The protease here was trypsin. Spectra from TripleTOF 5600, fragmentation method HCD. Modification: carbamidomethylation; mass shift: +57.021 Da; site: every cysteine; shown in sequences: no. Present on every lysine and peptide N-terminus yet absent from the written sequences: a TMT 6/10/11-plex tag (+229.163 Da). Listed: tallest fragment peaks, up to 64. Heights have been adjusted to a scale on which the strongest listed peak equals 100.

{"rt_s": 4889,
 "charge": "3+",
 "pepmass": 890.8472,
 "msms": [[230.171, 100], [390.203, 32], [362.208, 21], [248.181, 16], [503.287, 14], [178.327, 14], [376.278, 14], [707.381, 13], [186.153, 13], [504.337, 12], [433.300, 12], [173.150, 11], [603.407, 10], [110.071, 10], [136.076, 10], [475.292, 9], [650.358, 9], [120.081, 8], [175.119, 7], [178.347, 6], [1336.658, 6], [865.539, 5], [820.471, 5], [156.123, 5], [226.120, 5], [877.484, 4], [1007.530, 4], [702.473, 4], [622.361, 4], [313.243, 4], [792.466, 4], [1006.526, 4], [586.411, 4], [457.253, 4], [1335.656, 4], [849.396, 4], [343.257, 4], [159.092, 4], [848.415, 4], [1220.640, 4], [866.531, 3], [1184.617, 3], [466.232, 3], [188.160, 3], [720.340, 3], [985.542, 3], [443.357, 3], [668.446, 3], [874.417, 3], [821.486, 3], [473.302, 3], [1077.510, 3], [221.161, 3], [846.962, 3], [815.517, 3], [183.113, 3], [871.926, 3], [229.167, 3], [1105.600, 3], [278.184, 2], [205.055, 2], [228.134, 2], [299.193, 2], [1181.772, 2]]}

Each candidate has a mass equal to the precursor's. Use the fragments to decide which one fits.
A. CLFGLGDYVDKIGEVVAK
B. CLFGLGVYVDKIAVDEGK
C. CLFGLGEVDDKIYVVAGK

Choice C, CLFGLGEVDDKIYVVAGK. b and y ions that find a matching peak: 7 for A, 8 for B and 17 for C.

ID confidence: 0.99
Explained peaks:
tag ion	230.171
b1+	390.203
a1+	362.208
b2+	503.287
y1+	376.278
b4+	707.381
y3+	504.337
y2+	433.300
y4+	603.407
imm Y	136.076
a2+	475.292
b3+	650.358
imm F	120.081
b10+ M+1	1336.658
y6+	865.539
b5+	820.471
b6+	877.484
b7+ M+1	1007.530
y5+	702.473
a3+	622.361
a5+	792.466
b7+	1006.526
b10+	1335.656
y8++	668.446
b11++	846.962
b8+	1105.600
int. GLG	228.134